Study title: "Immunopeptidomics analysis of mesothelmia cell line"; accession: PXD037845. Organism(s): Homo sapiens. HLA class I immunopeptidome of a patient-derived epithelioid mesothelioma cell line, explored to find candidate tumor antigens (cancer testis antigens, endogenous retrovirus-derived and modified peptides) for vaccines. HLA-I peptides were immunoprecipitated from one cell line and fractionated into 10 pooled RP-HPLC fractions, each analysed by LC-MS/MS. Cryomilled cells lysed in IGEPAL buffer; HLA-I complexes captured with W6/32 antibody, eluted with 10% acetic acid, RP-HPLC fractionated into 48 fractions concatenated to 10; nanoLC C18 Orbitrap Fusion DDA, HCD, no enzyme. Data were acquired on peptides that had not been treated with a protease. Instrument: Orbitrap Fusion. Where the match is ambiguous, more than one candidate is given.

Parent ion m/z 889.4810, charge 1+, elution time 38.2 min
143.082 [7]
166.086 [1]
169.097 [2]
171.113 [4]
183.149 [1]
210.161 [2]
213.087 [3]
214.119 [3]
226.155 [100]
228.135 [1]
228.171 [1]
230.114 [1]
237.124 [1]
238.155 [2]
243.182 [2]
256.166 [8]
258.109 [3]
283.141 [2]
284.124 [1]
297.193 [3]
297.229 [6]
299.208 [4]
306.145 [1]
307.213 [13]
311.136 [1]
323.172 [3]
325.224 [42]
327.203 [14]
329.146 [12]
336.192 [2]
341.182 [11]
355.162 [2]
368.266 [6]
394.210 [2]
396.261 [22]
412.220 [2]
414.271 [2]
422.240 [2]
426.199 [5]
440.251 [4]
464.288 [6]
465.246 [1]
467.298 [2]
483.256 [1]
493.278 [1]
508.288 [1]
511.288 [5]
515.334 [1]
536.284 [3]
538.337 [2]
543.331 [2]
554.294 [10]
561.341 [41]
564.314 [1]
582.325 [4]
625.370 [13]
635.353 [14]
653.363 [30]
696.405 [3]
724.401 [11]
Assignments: 166.086 = y1, 237.124 = y2, 336.192 = y3, 464.288 = y4, 561.341 = y5, 143.082 = b2, 214.119 = b3, 329.146 = b4, 426.199 = b5, 554.294 = b6, 653.363 = b7, 724.401 = b8, 311.136 = b4-H2O, 536.284 = b6-H2O, 635.353 = b7-H2O, 625.370 = a7, 696.405 = a8, 258.109 = internal AAD, 284.124 = internal ADP, 299.208 = internal KVA, 325.224 = internal PKV, 341.182 = internal DPK, 355.162 = internal AADP, 396.261 = internal PKVA, 412.220 = internal ADPK, 440.251 = internal DPKV
Proposed peptide: AAADPKVAF (secure, 99%)
PTMs: none; Chemical formula: C41H64N10O12; Monoisotopic mass: 888.4705 Da; Precursor error: +3.6 ppm; Backbone bonds with an ion: 7 of 8; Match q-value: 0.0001; Residues whose order the peaks leave open: none